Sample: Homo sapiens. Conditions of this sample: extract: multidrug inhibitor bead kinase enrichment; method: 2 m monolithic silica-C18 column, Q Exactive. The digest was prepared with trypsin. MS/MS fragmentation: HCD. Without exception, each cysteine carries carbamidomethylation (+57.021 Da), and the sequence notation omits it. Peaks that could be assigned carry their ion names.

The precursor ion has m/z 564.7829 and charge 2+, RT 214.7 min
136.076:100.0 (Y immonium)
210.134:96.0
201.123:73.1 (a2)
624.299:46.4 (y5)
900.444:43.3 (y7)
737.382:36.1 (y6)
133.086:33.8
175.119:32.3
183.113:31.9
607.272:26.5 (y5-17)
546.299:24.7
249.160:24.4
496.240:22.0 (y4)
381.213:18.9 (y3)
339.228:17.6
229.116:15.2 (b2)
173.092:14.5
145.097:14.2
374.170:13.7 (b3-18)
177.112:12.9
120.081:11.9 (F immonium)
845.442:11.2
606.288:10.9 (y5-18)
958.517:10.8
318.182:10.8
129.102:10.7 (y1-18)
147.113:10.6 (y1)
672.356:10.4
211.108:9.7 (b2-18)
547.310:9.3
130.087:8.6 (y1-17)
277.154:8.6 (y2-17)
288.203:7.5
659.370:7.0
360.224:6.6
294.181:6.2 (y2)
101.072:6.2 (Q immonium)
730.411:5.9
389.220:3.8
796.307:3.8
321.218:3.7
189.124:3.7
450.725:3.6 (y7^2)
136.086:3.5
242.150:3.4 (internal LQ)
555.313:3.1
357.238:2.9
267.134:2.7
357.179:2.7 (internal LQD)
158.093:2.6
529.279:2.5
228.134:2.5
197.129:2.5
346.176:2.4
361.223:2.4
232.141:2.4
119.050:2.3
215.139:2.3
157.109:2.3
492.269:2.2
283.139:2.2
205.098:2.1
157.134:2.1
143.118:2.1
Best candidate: EVYLQDSFK
Confidence: 99%
Could also be: none
Mass error: +1.2 ppm
Source protein: 5'-AMP-activated protein kinase subunit gamma-1 (PRKAG1, P54619)
Location: 119-127